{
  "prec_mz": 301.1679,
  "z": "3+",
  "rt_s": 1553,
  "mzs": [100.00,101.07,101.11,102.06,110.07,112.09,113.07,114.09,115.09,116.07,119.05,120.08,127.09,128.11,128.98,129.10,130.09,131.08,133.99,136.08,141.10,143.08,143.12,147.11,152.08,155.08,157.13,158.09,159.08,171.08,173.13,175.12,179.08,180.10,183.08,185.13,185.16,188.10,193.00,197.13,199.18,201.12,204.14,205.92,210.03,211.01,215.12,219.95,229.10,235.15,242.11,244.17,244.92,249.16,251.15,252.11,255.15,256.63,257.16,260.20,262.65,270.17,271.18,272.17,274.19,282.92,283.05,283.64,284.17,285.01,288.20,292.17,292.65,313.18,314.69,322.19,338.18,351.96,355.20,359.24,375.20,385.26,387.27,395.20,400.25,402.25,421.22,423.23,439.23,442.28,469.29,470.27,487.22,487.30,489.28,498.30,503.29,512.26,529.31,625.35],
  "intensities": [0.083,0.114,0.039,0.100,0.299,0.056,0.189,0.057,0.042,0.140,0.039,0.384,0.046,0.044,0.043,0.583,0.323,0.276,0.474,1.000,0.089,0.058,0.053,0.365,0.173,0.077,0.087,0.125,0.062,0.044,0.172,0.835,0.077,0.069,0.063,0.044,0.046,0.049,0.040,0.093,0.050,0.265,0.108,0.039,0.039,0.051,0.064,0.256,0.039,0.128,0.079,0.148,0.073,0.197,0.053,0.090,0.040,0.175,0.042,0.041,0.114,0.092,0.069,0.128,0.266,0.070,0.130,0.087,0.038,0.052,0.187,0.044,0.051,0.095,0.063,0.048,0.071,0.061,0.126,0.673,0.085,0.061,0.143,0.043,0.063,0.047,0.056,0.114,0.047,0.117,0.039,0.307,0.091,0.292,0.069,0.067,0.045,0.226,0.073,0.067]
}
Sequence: LYLHNNK
Estimated confidence: 99%
Calculated mass: 900.4818 Da
Precursor mass error: +0.1 ppm
Share of listed intensity explained: 28%
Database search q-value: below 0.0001
Source protein: Hemolin (A0A8R1WM82)
Position in protein: 152-158
Protein's organism: Bombyx mori
Residues whose order the peaks leave open: L1-Y2
Annotation:
147.11,y_1+
131.08,y_2++
375.20,y_3+
188.10,y_3++
512.26,y_4+
256.63,y_4++
625.35,y_5+
313.18,y_5++
129.10,y_1-H2O+
130.09,y_1-NH3+
255.15,b_4-H2O++
249.16,a_2+
101.11,Imm-K
110.07,Imm-H
136.08,Imm-Y

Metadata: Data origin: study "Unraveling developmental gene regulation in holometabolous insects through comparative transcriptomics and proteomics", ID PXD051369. Organism(s): Bombyx mori. Recorded for this sample: material: whole animal; time: pupa, day 3 post-pupation; stage: pupa. Digestion was done with trypsin. Fragmentation was carried out by HCD, with Orbitrap Exploris 480 as the instrument.